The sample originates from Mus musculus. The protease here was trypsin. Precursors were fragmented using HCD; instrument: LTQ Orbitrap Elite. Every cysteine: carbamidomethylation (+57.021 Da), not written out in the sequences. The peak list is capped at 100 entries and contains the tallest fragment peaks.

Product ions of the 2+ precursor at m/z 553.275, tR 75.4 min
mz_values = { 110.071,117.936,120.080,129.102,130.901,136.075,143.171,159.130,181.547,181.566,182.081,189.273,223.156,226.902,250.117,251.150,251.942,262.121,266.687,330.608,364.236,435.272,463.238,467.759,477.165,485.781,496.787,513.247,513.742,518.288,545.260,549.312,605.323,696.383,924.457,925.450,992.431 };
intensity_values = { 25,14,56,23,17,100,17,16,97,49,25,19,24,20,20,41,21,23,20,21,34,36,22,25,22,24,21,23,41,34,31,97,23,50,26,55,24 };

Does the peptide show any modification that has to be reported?
Negative.

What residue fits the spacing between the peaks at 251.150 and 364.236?
The step is 113.086; leucine or isoleucine (L/I) has residue mass 113.084 and matches it.

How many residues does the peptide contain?
Length: 9 residues.

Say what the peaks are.
Imm-Y	136.075
b5	549.312
Imm-F	120.080
b6	696.383
b2	251.150
b4	435.272
b3	364.236
b8	924.457
Imm-H	110.071
y1	182.081
a2	223.156
int. NF	262.121

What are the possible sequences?
HILANFNNY
ID confidence: 0.99

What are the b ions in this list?
b2, b3, b4, b5, b6 and b8.

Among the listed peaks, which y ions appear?
y1.